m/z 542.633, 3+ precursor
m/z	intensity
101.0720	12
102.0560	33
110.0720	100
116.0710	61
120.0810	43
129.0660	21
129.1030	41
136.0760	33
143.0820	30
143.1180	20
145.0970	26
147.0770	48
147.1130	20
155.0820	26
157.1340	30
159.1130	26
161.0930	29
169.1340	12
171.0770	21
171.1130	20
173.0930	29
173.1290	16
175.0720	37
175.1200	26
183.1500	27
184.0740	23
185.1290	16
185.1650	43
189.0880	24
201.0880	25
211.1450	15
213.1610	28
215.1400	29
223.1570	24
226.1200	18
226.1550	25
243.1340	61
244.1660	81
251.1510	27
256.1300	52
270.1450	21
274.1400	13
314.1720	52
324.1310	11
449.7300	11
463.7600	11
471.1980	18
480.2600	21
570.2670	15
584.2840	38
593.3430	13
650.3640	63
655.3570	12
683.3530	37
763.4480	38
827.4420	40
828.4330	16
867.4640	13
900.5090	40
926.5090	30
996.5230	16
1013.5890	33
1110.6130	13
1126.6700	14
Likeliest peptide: SSVLEAIVGHEFLPK
Confidence in the match: 99%
Mods: none
Elemental formula: C75H120N18O22
Intensity explained: 35%
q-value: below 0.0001
Source protein: dynamin GTPase (NCU01255, F5HC00)
Protein positions: 256-270
Taxon: Neurospora crassa
Observed mass: 1624.877 Da
Order not shown by the fragments: L4-I7, G9-L13
Marked peaks:
m/z 102.0560: imm E
m/z 110.0720: imm H
m/z 120.0810: imm F
m/z 129.1030: y1-H2O
m/z 147.0770: a2
m/z 147.1130: y1
m/z 175.0720: b2
m/z 226.1550: y2-H2O
m/z 244.1660: y2
m/z 256.1300: b3-H2O
m/z 274.1400: b3
m/z 314.1720: internal LEA
m/z 324.1310: internal GHE
m/z 463.7600: y8++
m/z 471.1980: internal GHEF
m/z 827.4420: y7
m/z 926.5090: y8

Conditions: Sample from Neurospora crassa. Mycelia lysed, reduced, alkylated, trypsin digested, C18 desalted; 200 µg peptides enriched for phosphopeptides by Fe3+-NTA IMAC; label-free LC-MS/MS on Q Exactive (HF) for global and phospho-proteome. The sample was digested using trypsin.